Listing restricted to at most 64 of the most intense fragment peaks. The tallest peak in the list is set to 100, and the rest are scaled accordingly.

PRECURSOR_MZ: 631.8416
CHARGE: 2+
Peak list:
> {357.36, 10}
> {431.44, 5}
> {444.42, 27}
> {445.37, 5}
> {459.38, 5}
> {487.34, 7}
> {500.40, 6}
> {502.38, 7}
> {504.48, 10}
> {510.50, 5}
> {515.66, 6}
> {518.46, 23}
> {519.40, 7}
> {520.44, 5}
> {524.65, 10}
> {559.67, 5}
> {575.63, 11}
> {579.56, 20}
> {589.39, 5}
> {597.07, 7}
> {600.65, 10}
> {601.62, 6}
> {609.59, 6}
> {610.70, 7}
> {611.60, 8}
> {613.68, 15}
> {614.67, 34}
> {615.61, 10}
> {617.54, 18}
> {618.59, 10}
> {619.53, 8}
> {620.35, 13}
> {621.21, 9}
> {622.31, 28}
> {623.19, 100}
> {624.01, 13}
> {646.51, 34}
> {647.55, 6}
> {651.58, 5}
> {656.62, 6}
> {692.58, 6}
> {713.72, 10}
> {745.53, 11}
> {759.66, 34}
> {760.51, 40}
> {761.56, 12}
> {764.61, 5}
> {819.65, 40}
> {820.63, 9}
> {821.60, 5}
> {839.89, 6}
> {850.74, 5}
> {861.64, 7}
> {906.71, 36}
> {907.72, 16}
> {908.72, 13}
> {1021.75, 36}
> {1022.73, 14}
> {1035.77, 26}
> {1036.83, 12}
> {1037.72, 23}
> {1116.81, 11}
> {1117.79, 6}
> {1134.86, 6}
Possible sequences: {"LNEFLQSNGIK": 0.99}
Modified residues: none | Chemical formula: C56H91N15O18 | Theoretical neutral mass: 1261.6667 Da | Intensity explained: 42% | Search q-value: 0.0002 | Stretches of unproven order: N8-I10
Annotated peaks:
431.44	y_4
518.46	y_5
646.51	y_6
759.66	y_7
906.71	y_8
1035.77	y_9
575.63	y_10²⁺
357.36	b_3
504.48	b_4
617.54	b_5
745.53	b_6
1116.81	b_10
500.40	y_5-H2O
487.34	b_4-NH3
623.19	prec-H2O²⁺
519.40	y_5 M+1
647.55	y_6 M+1
907.72	y_8 M+1
1036.83	y_9 M+1
1117.79	b_10 M+1

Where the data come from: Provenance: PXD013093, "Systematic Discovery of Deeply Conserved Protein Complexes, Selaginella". Sample origin: Selaginella moellendorffii. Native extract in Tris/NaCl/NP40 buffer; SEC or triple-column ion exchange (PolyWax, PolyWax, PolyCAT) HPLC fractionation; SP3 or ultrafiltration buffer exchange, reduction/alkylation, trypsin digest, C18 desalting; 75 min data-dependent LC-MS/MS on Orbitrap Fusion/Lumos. Recorded for this sample: run type: fraction series; material: green tissue; extract: native protein extract, size exclusion chromatography; fraction: SEC fraction 23. Peptides were produced with trypsin as the protease. MS/MS acquired on Orbitrap Fusion Lumos. Fragment m/z values are accurate only to about 0.5.